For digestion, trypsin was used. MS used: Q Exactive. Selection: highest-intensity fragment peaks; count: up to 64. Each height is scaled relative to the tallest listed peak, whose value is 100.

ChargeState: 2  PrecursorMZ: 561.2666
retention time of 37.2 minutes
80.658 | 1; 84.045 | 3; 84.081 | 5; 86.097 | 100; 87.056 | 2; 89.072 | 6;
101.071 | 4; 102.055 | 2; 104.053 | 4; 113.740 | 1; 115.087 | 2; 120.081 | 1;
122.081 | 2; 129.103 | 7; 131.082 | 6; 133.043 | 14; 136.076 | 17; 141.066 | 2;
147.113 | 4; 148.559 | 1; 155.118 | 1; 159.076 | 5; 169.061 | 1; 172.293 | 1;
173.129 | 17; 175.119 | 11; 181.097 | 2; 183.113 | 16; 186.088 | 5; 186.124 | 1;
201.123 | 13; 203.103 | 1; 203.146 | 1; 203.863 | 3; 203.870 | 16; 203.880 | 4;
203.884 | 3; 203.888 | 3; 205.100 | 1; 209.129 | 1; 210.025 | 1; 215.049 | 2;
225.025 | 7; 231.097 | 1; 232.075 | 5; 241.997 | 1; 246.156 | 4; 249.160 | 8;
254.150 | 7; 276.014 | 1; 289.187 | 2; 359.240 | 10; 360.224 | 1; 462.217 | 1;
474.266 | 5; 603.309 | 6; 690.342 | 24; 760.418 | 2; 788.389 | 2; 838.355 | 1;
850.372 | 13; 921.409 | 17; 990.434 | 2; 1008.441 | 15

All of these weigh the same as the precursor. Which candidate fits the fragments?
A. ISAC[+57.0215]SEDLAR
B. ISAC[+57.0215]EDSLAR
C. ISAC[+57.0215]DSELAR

A
The b and y ions that match come to 10 for A, 8 for B and 8 for C.

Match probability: 99%
Fragment matches: 84.045 [immonium E-H2O] | 86.097 [immonium L/I] | 102.055 [immonium E] | 131.082 [int SA-CO] | 133.043 [immonium C(cam)] | 141.066 [int SA-H2O] | 159.076 [int SA] | 173.129 [a2] | 175.119 [y1] | 183.113 [b2-H2O] | 201.123 [b2] | 232.075 [int AC[+57.0215]] | 246.156 [y2] | 254.150 [b3-H2O] | 359.240 [y3] | 474.266 [y4] | 603.309 [y5] | 690.342 [y6] | 850.372 [y7] | 921.409 [y8] | 990.434 [y9-H2O] | 1008.441 [y9]